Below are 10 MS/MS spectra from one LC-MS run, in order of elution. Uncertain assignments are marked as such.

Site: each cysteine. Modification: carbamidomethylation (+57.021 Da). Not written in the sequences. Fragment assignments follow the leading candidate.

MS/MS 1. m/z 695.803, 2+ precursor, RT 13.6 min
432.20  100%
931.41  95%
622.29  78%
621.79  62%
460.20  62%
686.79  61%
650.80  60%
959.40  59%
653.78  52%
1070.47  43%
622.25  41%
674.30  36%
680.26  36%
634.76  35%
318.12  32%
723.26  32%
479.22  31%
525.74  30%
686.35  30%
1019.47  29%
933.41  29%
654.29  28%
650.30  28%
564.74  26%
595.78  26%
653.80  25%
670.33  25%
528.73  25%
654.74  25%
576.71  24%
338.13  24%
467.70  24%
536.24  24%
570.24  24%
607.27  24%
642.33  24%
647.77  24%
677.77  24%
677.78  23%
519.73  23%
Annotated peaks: 318.12: y2-NH3, 432.20: y3, 460.20: b3, 519.73: b8-H2O^2, 528.73: b8^2, 642.33: a5, 670.33: b5, 686.79: prec-H2O^2, 931.41: y7, 959.40: b7, 1070.47: y8-NH3
Proposed peptide: [Acetyl]-CTRPICEPCR
P(correct): 35%

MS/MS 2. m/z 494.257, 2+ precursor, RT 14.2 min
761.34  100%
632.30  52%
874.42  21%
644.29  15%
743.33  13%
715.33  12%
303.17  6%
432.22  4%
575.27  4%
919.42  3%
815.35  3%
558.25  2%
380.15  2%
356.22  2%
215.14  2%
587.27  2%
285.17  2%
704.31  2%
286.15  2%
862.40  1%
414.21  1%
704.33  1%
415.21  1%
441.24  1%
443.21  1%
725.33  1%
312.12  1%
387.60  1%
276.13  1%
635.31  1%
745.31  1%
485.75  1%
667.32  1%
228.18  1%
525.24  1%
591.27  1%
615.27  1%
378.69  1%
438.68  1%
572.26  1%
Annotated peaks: 285.17: y2-H2O, 286.15: y2-NH3, 303.17: y2, 356.22: b3, 432.22: y3, 485.75: prec-NH3^2, 558.25: y4-NH3, 575.27: y4, 615.27: y5-NH3, 632.30: y5, 743.33: y6-H2O, 761.34: y6, 874.42: y7
Proposed peptide: LLEGE[Methyl]EQR
P(correct): 85%

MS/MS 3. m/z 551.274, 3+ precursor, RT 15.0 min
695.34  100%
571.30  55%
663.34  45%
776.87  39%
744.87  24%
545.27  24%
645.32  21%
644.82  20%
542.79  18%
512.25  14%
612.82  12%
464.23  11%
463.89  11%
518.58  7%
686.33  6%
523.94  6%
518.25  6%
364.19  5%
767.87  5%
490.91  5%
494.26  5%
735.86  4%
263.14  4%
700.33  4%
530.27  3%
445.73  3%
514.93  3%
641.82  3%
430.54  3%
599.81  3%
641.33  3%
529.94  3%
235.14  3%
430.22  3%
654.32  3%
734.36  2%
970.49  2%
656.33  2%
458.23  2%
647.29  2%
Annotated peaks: 235.14: a2, 263.14: b2, 364.19: b3, 430.22: y11^3, 445.73: y7^2, 463.89: y12^3, 464.23: y12^3+i, 494.26: y8^2, 518.25: y13^3, 518.58: y13^3+i, 529.94: prec-CH4SO^3, 530.27: prec-CH4SO^3+i, 542.79: y9^2, 545.27: prec-H2O^3, 571.30: y10^2, 612.82: y11-CH4SO^2, 644.82: y11^2, 645.32: y11^2+i, 647.29: b6-H2O, 663.34: y12-CH4SO^2, 686.33: y12-H2O^2, 695.34: y12^2, 734.36: y6, 744.87: y13-CH4SO^2, 767.87: y13-H2O^2, 776.87: y13^2, 970.49: y8-NH3
Proposed peptide: VYTM[Oxidation]GPPRE[Methyl]ELSSR
P(correct): 40%
Close rivals: VYTM[Oxidation]GPPREE[Methyl]LSSR (confidence 40%)
The doubt is over which residue is modified.

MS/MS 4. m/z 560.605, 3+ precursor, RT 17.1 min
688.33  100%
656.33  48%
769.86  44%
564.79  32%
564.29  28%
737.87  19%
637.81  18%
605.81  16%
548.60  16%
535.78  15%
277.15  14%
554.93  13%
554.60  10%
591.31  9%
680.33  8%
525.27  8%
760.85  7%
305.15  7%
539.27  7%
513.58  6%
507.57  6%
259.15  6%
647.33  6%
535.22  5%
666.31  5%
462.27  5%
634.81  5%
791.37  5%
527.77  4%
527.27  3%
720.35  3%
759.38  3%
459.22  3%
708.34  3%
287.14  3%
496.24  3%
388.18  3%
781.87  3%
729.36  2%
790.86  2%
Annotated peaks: 277.15: a2, 287.14: b2-H2O, 305.15: b2, 388.18: b3-H2O, 459.22: y12^3, 462.27: y4, 513.58: y13^3, 527.27: y9-NH3^2, 527.77: y9-NH3^2+i, 535.22: b4-H2O, 535.78: y9^2, 539.27: prec-CH4SO^3, 554.60: prec-H2O^3, 554.93: prec-NH3^3, 564.29: y10^2, 564.79: y10^2+i, 591.31: y5, 605.81: y11-CH4SO^2, 637.81: y11^2, 656.33: y12-CH4SO^2, 666.31: b11^2, 688.33: y12^2, 720.35: y6, 737.87: y13-CH4SO^2, 760.85: y13-H2O^2, 769.86: y13^2
Proposed peptide: [Acetyl]-VYTM[Oxidation]GPPREELSSR
P(correct): 80%

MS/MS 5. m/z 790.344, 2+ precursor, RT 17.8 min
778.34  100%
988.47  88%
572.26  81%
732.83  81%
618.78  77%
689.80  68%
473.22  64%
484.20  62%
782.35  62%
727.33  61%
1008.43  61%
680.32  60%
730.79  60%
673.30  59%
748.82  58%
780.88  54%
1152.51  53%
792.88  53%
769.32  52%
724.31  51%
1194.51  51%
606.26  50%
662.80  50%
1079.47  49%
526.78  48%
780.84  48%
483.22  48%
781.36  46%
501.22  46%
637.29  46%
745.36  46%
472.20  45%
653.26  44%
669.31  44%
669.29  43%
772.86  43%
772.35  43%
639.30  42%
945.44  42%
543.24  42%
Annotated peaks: 473.22: a4, 501.22: b4, 572.26: b5, 606.26: y5, 669.29: y12^2, 673.30: b6, 778.34: y7, 1008.43: y9, 1079.47: y10, 1194.51: y11
Proposed peptide: ELE[Methyl]DATETADAMNR
P(correct): 20%
Close rivals: E[Methyl]LEDATETADAMNR (confidence 20%)
The doubt is over which residue is modified.

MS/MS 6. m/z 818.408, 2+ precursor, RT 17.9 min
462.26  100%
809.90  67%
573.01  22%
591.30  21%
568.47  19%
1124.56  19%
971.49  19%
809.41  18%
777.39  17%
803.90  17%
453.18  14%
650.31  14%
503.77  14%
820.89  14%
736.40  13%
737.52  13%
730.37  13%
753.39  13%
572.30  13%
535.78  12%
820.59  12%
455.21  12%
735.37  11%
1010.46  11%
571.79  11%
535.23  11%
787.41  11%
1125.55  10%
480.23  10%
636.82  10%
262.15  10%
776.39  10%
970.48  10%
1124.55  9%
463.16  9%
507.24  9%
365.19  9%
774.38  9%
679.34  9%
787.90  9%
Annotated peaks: 262.15: y2, 453.18: internal-YTMG, 462.26: y4, 591.30: y5, 636.82: y11^2, 679.34: b12-NH3^2, 736.40: internal-PPRE[Methyl]EL, 809.41: prec-H2O^2, 809.90: prec-NH3^2, 970.48: y8-NH3, 1124.56: y10-NH3
Proposed peptide: VYTMGPPRE[Methyl]ELSSR
P(correct): 15%
Close rivals: VYTMGPPR[Methyl]EELSSR (confidence 15%); VYTMGPPREE[Methyl]LSSR (confidence 5%)
The doubt is over which residue is modified.

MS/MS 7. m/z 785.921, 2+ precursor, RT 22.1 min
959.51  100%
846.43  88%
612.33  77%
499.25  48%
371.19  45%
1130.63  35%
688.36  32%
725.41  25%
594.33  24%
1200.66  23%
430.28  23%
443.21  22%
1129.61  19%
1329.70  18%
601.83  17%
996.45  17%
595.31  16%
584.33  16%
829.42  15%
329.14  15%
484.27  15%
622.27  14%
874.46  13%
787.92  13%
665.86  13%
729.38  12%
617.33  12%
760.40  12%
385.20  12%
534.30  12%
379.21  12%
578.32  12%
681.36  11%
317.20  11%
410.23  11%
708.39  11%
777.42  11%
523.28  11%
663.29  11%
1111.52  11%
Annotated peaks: 317.20: y2, 329.14: internal-QEA, 371.19: b3, 430.28: y3, 443.21: internal-AEEL, 499.25: b5, 584.33: a6, 594.33: b6-H2O, 595.31: b6-NH3, 612.33: b6, 688.36: y5, 708.39: b7-NH3, 725.41: b7, 729.38: y13^2, 777.42: prec-NH3^2, 846.43: y7, 959.51: y8, 1129.61: y10, 1200.66: y11, 1329.70: y12
Proposed peptide: LQEAGILSAEELQR[Methyl]
P(correct): 65%
Close rivals: LQEAGILSAE[Methyl]ELQR (confidence 10%); LQEAGILSAEE[Methyl]LQR (confidence 10%)
The doubt is over which residue is modified.

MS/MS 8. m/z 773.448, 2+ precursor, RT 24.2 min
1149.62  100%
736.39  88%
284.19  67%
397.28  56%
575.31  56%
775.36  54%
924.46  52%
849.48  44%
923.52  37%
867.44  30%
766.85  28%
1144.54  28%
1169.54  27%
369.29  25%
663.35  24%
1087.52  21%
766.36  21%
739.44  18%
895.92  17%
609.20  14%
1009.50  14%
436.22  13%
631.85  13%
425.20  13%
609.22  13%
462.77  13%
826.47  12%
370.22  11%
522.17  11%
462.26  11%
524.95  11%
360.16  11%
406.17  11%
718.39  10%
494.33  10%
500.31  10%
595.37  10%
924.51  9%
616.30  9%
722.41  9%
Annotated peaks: 284.19: b3, 369.29: a4, 370.22: y7^2, 397.28: b4, 462.26: y9^2, 462.77: y9^2+i, 494.33: b5, 500.31: y4, 575.31: y11^2, 631.85: y12^2, 722.41: y7-NH3, 739.44: y7, 826.47: y8, 923.52: y9, 1149.62: y11
Proposed peptide: VLALPEPSPAAPTLR[Methyl]
P(correct): 85%

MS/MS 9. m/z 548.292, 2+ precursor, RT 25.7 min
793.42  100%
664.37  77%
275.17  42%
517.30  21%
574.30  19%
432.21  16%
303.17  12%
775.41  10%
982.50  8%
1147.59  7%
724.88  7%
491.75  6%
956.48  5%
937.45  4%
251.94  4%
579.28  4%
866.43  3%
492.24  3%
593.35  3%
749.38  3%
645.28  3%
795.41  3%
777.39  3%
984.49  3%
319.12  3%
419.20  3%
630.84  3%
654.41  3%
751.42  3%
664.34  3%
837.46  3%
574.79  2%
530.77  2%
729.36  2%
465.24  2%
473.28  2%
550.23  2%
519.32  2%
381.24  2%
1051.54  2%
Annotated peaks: 275.17: a2, 303.17: b2, 432.21: b3, 517.30: y4, 579.28: b4, 664.37: y5, 775.41: b6-H2O, 793.42: b6, 956.48: y7
Proposed peptide: [Delta:H(2)C(2)]-IYEFTLQR
P(correct): 80%

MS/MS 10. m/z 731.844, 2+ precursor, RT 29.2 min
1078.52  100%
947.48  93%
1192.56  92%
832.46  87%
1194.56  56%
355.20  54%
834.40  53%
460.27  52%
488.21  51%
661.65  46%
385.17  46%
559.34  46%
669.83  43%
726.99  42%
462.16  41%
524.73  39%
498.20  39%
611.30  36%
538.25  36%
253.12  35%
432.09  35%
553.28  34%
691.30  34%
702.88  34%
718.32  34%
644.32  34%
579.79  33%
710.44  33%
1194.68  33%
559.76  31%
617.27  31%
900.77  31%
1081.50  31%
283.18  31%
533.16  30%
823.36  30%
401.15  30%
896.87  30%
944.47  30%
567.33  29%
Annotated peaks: 253.12: b2-H2O, 385.17: b3, 460.27: y4, 498.20: b4-H2O, 559.34: y5, 644.32: y11-H2O^2, 832.46: y7, 947.48: y8, 1078.52: y9, 1192.56: y10
Proposed peptide: [Acetyl]-DLNMDCIVAEIK
P(correct): 80%

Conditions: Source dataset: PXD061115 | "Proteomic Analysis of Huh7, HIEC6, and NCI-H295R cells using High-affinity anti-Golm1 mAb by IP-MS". The material is from Homo sapiens. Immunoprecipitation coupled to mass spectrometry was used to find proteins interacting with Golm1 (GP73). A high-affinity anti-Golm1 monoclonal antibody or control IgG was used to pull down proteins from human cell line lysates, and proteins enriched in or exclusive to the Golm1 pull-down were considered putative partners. Recorded for this sample: strain: HIEC-6; treatment: control IgG pull-down; extract: immunoprecipitation. The proteins were cleaved with trypsin. Acquired on Bruker Daltonics timsTOF series.